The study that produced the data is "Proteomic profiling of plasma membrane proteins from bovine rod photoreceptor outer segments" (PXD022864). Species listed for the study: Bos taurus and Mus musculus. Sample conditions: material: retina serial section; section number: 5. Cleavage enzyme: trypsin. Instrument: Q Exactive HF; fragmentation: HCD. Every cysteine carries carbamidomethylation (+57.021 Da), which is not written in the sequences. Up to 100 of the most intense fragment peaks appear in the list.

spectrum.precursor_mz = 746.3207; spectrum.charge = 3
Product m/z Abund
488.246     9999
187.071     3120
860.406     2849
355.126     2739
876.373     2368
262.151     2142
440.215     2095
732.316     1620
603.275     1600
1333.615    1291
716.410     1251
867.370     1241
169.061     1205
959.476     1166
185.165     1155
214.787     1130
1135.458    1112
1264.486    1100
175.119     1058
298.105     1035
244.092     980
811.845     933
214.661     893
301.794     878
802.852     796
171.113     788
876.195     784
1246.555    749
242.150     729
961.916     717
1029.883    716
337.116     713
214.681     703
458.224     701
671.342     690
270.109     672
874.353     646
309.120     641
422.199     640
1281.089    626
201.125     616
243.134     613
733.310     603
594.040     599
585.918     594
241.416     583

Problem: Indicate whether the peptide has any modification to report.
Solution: No, nothing to report.

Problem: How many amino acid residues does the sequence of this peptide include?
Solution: 20 residues in total.

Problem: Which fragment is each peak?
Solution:
- b2-H2O, 169.061
- internal-GI, 171.113
- y1, 175.119
- b2, 187.071
- internal-IE, 243.134
- internal-GEG, 244.092
- y2, 262.151
- b3-H2O, 298.105
- b4-H2O, 355.126
- y7-NH3++, 422.199
- y4, 488.246
- y5, 603.275
- y6, 732.316
- y14-H2O++, 802.852
- y14++, 811.845
- y7, 860.406
- y15-H2O++, 867.370
- y15++, 876.373
- y8, 959.476
- y12, 1333.615

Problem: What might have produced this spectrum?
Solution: EGEGIEECSGTEVKEDPESR
Estimated probability: 99%